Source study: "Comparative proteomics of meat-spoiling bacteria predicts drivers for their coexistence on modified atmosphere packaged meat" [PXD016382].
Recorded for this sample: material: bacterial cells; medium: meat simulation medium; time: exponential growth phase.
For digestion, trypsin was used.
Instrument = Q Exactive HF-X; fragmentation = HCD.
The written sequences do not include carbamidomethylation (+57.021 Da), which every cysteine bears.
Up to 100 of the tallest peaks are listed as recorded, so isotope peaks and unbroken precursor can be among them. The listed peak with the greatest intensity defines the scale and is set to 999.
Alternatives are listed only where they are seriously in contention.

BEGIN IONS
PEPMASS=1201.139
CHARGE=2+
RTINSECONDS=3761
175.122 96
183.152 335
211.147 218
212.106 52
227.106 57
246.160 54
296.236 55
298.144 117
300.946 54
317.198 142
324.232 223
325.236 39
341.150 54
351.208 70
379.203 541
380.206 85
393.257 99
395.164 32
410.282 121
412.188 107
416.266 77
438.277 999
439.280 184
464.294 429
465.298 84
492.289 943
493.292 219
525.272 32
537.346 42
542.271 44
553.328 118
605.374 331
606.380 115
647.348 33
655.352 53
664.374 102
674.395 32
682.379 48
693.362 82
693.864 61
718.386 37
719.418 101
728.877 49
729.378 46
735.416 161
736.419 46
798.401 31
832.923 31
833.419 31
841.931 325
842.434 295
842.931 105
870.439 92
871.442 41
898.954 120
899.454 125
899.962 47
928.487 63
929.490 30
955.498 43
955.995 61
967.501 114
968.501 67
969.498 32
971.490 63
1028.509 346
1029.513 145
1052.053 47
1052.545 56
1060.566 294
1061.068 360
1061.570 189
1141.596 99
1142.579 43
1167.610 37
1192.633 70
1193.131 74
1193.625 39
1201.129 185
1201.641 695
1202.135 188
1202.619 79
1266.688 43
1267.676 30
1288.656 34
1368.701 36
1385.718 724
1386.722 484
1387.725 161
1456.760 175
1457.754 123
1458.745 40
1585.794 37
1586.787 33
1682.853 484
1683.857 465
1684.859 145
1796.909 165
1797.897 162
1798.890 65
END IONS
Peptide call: [Gln->pyro-Glu]-QAVPLLNPEAPFIGTGMEHVAAR [secure]
Modifications: cyclisation to pyroglutamate on the N-terminus
Formula: C108H169N29O31S
Calculated mass: 2400.2260 Da
Bonds covered: 19 of 22
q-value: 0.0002
Protein match: DNA-directed RNA polymerase subunit beta (rpoB, A0A1D2JV75)
Location: 644-666
Measured neutral mass: 2400.263 Da
Peaks accounted for: 175.122 y1, 183.152 internal PL-CO, 211.147 internal PL, 212.106 internal NP, 227.106 internal PE, 246.160 y2, 298.144 internal PEA, 317.198 y3, 324.232 internal PLL, 325.236 internal PLL isotope, 341.150 internal NPE, 351.208 a4, 379.203 b4, 380.206 b4 isotope, 412.188 internal NPEA, 416.266 y4, 438.277 internal PLLN, 439.280 internal PLLN isotope, 464.294 a5, 465.298 a5 isotope, 492.289 b5, 493.292 b5 isotope, 542.271 internal PEAPF, 553.328 y5, 605.374 b6, 606.380 b6 isotope, 655.352 internal PEAPFI, 664.374 internal PLLNPE, 682.379 y6, 693.362 y13++, 693.864 y13++ isotope, 719.418 b7, 728.877 y14++, 729.378 y14++ isotope, 832.923 y16-H2O++, 833.419 y16-H2O++ isotope, 841.931 y16++, 842.434 y16++ isotope, 842.931 y16++ 2nd isotope, 870.439 y8, 871.442 y8 isotope, 898.954 y17++, 899.454 y17++ isotope, 899.962 y17++ 2nd isotope, 928.487 b9-NH3, 929.490 b9-NH3 isotope, 955.498 y18++, 955.995 y18++ isotope, 971.490 y9, 1028.509 y10, 1029.513 y10 isotope, 1052.053 y20-NH3++, 1060.566 y20++, 1061.068 y20++ isotope, 1061.570 y20++ 2nd isotope, 1141.596 y11, 1192.633 p-NH3++, 1193.131 p-NH3++ isotope, 1193.625 p-NH3++ 2nd isotope, 1288.656 y12, 1368.701 y13-NH3, 1385.718 y13, 1386.722 y13 isotope, 1387.725 y13 2nd isotope, 1456.760 y14, 1457.754 y14 isotope, 1458.745 y14 2nd isotope, 1585.794 y15, 1586.787 y15 isotope, 1682.853 y16, 1683.857 y16 isotope, 1684.859 y16 2nd isotope, 1796.909 y17